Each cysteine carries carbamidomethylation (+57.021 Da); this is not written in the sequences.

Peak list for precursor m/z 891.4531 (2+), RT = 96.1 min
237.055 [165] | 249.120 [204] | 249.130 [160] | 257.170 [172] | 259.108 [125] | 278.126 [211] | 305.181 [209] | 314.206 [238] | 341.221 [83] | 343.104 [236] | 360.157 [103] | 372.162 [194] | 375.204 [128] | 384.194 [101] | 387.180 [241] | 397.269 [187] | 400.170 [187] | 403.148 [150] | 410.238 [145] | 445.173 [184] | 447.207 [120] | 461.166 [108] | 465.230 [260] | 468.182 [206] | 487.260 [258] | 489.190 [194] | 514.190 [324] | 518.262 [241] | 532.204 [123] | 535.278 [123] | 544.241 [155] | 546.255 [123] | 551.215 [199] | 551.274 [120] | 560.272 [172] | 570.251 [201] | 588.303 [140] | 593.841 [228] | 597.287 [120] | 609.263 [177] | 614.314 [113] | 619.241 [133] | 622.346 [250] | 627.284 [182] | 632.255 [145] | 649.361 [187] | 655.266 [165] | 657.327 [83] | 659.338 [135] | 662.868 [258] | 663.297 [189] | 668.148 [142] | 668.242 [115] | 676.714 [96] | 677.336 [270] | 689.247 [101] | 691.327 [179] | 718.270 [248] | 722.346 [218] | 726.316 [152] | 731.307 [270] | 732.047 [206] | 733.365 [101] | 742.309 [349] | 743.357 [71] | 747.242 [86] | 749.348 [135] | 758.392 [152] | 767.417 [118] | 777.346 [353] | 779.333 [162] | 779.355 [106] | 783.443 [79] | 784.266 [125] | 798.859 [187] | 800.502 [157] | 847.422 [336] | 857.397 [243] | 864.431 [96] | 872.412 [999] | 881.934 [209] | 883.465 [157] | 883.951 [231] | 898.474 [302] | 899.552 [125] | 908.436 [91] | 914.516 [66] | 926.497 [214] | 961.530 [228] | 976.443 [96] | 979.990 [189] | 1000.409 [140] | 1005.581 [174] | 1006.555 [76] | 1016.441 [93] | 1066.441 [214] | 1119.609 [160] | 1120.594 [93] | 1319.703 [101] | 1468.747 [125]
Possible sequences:
1. EFADSLNIPFLETSAK (0.90)
Molecular formula: C81H124N18O27
Calculated monoisotopic mass: 1780.8883 Da
Error: +1.9 ppm
Matched intensity: 17%
Species: Schizosaccharomyces pombe
Stretches of unproven order: E1-D4, S5-L6, I8-L11, E12-T13, S14-K16
Peak identities:
305.181,y3
535.278,y5
1005.581,y9
1119.609,y10
1319.703,y12
663.297,b6
777.346,b7
259.108,b2-H2O
445.173,b4-H2O
532.204,b5-H2O
872.412,b8-H2O
249.120,a2
749.348,a7

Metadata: This one is from Schizosaccharomyces pombe 927. Cleaved with trypsin. MS/MS acquired on timsTOF Pro.